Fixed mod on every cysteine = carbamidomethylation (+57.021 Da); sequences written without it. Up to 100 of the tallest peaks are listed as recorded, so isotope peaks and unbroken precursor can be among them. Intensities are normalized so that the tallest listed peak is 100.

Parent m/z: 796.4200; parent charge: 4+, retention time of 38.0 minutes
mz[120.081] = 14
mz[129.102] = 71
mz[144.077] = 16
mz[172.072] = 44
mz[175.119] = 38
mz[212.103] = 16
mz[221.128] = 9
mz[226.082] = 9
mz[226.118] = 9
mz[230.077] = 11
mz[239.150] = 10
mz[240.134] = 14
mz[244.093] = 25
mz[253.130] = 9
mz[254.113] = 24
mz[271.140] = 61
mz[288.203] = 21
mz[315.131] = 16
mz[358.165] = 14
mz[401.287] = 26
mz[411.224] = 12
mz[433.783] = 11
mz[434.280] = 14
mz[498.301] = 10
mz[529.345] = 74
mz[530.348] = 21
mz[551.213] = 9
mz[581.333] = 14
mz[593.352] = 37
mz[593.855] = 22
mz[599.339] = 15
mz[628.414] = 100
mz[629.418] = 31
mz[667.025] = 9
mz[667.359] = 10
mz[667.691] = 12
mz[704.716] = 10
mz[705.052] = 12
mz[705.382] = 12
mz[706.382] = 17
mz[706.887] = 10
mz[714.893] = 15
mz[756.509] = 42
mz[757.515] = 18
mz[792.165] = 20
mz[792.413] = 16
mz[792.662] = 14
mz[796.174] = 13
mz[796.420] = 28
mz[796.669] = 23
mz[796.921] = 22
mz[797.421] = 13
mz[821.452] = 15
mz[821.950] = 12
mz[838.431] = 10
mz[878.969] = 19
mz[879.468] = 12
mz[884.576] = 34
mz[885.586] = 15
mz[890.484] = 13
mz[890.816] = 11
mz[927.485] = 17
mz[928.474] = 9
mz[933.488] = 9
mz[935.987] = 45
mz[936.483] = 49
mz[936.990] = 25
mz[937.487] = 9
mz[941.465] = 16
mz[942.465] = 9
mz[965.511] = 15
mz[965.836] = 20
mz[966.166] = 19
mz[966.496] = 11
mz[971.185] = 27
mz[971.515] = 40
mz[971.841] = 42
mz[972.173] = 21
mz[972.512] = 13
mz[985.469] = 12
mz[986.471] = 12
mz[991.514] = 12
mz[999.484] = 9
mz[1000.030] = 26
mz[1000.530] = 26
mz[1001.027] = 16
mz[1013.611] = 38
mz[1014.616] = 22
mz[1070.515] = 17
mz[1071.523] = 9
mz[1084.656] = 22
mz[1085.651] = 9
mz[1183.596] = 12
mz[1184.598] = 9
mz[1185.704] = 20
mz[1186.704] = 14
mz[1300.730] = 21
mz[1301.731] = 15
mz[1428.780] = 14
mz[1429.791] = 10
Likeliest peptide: NGVNEAKIDEIKNDNVQDTAEQKVQLLR selected as M+1 90%
Mods: none; Elemental formula: C133H225N41O49; From protein: Tumor necrosis factor receptor superfamily member 6 (FAS, P25445); Position in protein: 252-279; Taxon: Homo sapiens; Precursor neutral mass: 3181.651 Da (M+1 peak)
Peaks accounted for:
175.119  y1
288.203  y2
401.287  y3
529.345  y4
628.414  y5
756.509  y6
884.576  y7
1013.611  y8
1084.656  y9
1185.704  y10
593.352  y10^2+
1300.730  y11
1428.780  y12
714.893  y12^2+
821.452  y14^2+
878.969  y15^2+
935.987  y16^2+
1000.030  y17^2+
667.025  y17^3+
704.716  y18^3+
971.185  y25^3+
172.072  b2
271.140  b3
941.465  b9
1070.515  b10
1183.596  b11
434.280  y7-NH3^2+
498.301  y8-H2O^2+
706.382  y12-NH3^2+
927.485  y16-NH3^2+
991.514  y17-NH3^2+
253.130  b3-H2O
254.113  b3-NH3
144.077  a2
226.082  int(NE-H2O)
230.077  int(ND)
244.093  int(NE)
315.131  int(NEA)
530.348  y4 isotope
593.855  y10^2+ isotope
629.418  y5 isotope
667.359  y17^3+ isotope
667.691  y17^3+ 2nd isotope
705.052  y18^3+ isotope
705.382  y18^3+ 2nd isotope
706.887  y12-NH3^2+ isotope
757.515  y6 isotope
821.950  y14^2+ isotope
879.468  y15^2+ isotope
885.586  y7 isotope
936.483  y16^2+ isotope
936.990  y16^2+ 2nd isotope
937.487  y16^2+ 3rd isotope
942.465  b9 isotope
971.515  y25^3+ isotope
971.841  y25^3+ 2nd isotope
972.173  y25^3+ 3rd isotope
1000.530  y17^2+ isotope
1001.027  y17^2+ 2nd isotope
1014.616  y8 isotope
1071.523  b10 isotope
1085.651  y9 isotope
1184.598  b11 isotope
1186.704  y10 isotope
1301.731  y11 isotope
1429.791  y12 isotope

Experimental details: Organism(s): Homo sapiens. Cleaved with trypsin. Note that fragmentation was by HCD.